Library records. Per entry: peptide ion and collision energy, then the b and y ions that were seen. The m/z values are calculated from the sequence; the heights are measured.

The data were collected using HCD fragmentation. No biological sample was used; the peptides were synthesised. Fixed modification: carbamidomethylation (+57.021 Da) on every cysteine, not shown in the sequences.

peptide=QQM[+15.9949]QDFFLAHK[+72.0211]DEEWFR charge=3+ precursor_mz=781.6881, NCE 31
175.119; 50.68 y1 / 257.124; 26.49 b2
322.187; 14.94 y2 / 404.160; 25.12 b3
441.193; 1.75 y6^2 / 508.267; 32.84 y3
541.251; 3.90 y7^2 / 609.781; 86.08 y8^2
637.309; 27.59 y4 / 645.299; 71.48 y9^2
647.245; 0.93 b5 / 701.841; 32.84 y10^2
766.352; 40.62 y5 / 775.375; 33.03 y11^2
794.314; 5.04 b6 / 848.910; 40.48 y12^2
853.878; 1.93 b13^2 / 881.379; 72.56 y6
906.423; 49.29 y13^2 / 941.382; 1.97 b7
970.452; 13.55 y14^2 / 1043.970; 19.79 y15^2
1081.495; 100.00 y7 / 1218.554; 60.94 y8
1289.591; 33.72 y9 / 1402.675; 16.93 y10
1549.743; 3.69 y11 / 1696.812; 0.51 y12

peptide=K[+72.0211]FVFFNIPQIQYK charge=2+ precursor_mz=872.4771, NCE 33
147.113; 3.59 y1 / 310.176; 9.62 y2
348.192; 53.91 b2 / 438.235; 13.21 y3
447.260; 50.49 b3 / 551.319; 16.65 y4
594.329; 3.52 b4 / 679.377; 3.66 y5
741.397; 4.26 b5 / 776.430; 100.00 y6
855.440; 1.35 b6 / 889.514; 9.58 y7
968.524; 1.77 b7 / 1003.557; 10.19 y8
1150.625; 13.43 y9 / 1297.694; 15.88 y10
1396.762; 8.01 y11

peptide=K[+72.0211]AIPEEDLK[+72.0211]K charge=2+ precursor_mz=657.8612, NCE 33
147.113; 24.12 y1 / 272.160; 66.11 b2
347.229; 18.02 y2 / 385.245; 56.45 b3
460.313; 7.66 y3 / 465.743; 9.25 y7^2
575.340; 6.38 y4 / 704.383; 15.59 y5
833.425; 4.05 y6 / 930.478; 100.00 y7
1043.562; 21.94 y8

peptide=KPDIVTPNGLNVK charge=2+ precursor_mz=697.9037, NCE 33
147.113; 26.39 y1 / 226.155; 35.28 b2
246.181; 19.48 y2 / 341.182; 17.72 b3
360.224; 24.71 y3 / 454.266; 22.83 b4
461.753; 9.44 b9^2 / 473.308; 4.04 y4
518.295; 4.35 b10^2 / 530.330; 13.17 y5
553.334; 26.88 b5 / 575.317; 5.31 b11^2
624.851; 5.32 b12^2 / 633.856; 10.72 y12^2
644.373; 1.61 y6 / 654.382; 27.15 b6
741.425; 100.00 y7 / 842.473; 77.10 y8
865.478; 4.43 b8 / 922.499; 24.95 b9
941.541; 56.98 y9 / 1035.583; 17.47 b10
1054.625; 32.71 y10 / 1149.626; 28.98 b11
1169.652; 40.65 y11 / 1248.695; 12.22 b12
1266.705; 62.65 y12

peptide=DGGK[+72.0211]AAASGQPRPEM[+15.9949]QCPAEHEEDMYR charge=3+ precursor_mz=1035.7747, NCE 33
175.119; 78.47 y1 / 430.193; 100.00 b4
469.223; 75.98 y3 / 490.201; 21.84 y7^2
501.230; 56.30 b5 / 572.267; 31.37 b6
638.767; 24.48 y10^2 / 643.305; 21.96 b7
730.337; 41.82 b8 / 979.394; 74.71 y7
1276.526; 84.81 y10

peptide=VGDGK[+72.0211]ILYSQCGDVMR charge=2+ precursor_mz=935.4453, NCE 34
175.119; 100.00 y1 / 306.159; 13.50 y2
405.228; 66.50 y3 / 529.262; 6.59 b5
577.276; 13.81 y5

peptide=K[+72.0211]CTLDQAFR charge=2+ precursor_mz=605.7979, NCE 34
175.119; 100.00 y1 / 322.187; 22.86 y2
393.224; 2.63 y3 / 518.742; 4.38 b8^2
521.283; 11.70 y4 / 636.310; 9.12 y5
749.394; 7.39 y6 / 850.442; 36.60 y7

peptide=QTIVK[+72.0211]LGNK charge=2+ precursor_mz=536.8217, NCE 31
147.113; 65.87 y1 / 230.114; 38.75 b2
261.156; 13.48 y2 / 316.192; 2.43 y5^2
318.177; 64.31 y3 / 321.695; 1.85 b5^2
343.198; 10.64 b3 / 365.727; 11.32 y6^2
378.237; 0.52 b6^2 / 431.261; 73.93 y4
442.266; 8.76 b4 / 631.377; 100.00 y5
642.382; 0.33 b5 / 730.446; 70.65 y6
812.488; 1.04 b7 / 843.530; 49.63 y7
926.531; 3.46 b8 / 944.578; 10.17 y8

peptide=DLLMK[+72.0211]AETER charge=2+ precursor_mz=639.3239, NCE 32
175.119; 41.38 y1 / 229.118; 100.00 b2
303.148; 0.54 y5^2 / 304.162; 4.96 y2
342.202; 36.69 b3 / 372.702; 0.56 b6^2
403.206; 8.00 y6^2 / 405.209; 19.04 y3
468.726; 36.04 y7^2 / 473.243; 8.57 b4
525.268; 13.13 y8^2 / 534.252; 24.99 y4
552.268; 1.06 b9^2 / 605.289; 60.55 y5
673.359; 1.51 b5 / 744.396; 7.09 b6
805.405; 71.00 y6 / 936.445; 95.36 y7
974.486; 0.90 b8 / 1049.530; 45.90 y8

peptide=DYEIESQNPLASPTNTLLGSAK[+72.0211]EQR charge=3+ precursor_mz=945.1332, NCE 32
175.119; 28.74 y1 / 279.098; 42.87 b2
303.178; 21.66 y2 / 408.140; 70.46 b3
424.217; 4.11 y7^2 / 432.220; 16.19 y3
480.759; 7.43 y8^2 / 521.224; 18.99 b4
537.301; 3.86 y9^2 / 632.336; 18.13 y4
644.846; 0.37 y11^2 / 650.267; 15.43 b5
703.373; 13.04 y5 / 737.299; 4.75 b6
743.897; 7.85 y13^2 / 787.413; 9.16 y14^2
790.405; 31.35 y6 / 822.931; 0.41 y15^2
847.427; 100.00 y7 / 865.357; 2.75 b7
928.000; 5.04 y17^2 / 960.511; 74.80 y8
979.400; 9.50 b8 / 985.021; 2.28 y18^2
1073.595; 15.56 y9 / 1076.453; 2.56 b9
1157.088; 0.74 y21^2 / 1174.643; 6.01 y10
1189.537; 2.73 b10 / 1201.590; 0.50 b22^2
1260.574; 2.15 b11 / 1288.686; 4.77 y11
1347.606; 0.35 b12 / 1389.733; 3.23 y12
1486.786; 11.25 y13 / 1545.707; 0.40 b14
1573.818; 2.03 y14 / 1644.855; 2.46 y15

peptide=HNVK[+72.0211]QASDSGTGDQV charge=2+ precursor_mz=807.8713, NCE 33
118.086; 4.00 y1 / 246.145; 28.20 y2
252.109; 73.05 b2 / 351.178; 71.14 b3
361.172; 3.26 y3 / 418.193; 4.35 y4
419.214; 3.30 b7^2 / 519.241; 8.59 y5
520.244; 6.95 b9^2 / 551.294; 100.00 b4
576.262; 6.49 y6 / 599.278; 3.32 b11^2
663.294; 12.16 y7 / 679.352; 95.90 b5
750.389; 90.97 b6 / 778.321; 4.57 y8
837.421; 26.81 b7 / 865.353; 3.47 y9
952.448; 70.31 b8 / 1039.480; 36.25 b9
1096.502; 29.57 b10 / 1197.549; 20.84 b11
1254.571; 23.89 b12 / 1369.598; 39.21 b13

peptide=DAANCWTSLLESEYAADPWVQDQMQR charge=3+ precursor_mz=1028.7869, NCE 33
175.119; 26.56 y1 / 187.071; 13.29 b2
217.613; 2.51 y3^2 / 258.108; 9.03 b3
303.178; 4.31 y2 / 372.151; 4.84 b4
434.218; 7.60 y3 / 532.182; 4.41 b5
562.277; 23.94 y4 / 594.285; 12.88 y9^2
677.304; 16.64 y5 / 805.362; 40.26 y6
819.309; 6.42 b7 / 904.431; 35.23 y7
1019.425; 7.25 b9 / 1090.510; 9.63 y8
1132.509; 4.24 b10 / 1187.563; 100.00 y9
1261.552; 4.99 b11 / 1302.590; 15.76 y10
1373.627; 13.67 y11 / 1444.664; 4.10 y12
1607.727; 4.71 y13

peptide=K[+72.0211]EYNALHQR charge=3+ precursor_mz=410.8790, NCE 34
175.119; 100.00 y1 / 277.164; 4.20 y4^2
303.178; 14.03 y2 / 330.166; 6.51 b2
440.236; 29.42 y3 / 553.320; 12.26 y4
624.358; 13.27 y5 / 738.401; 9.91 y6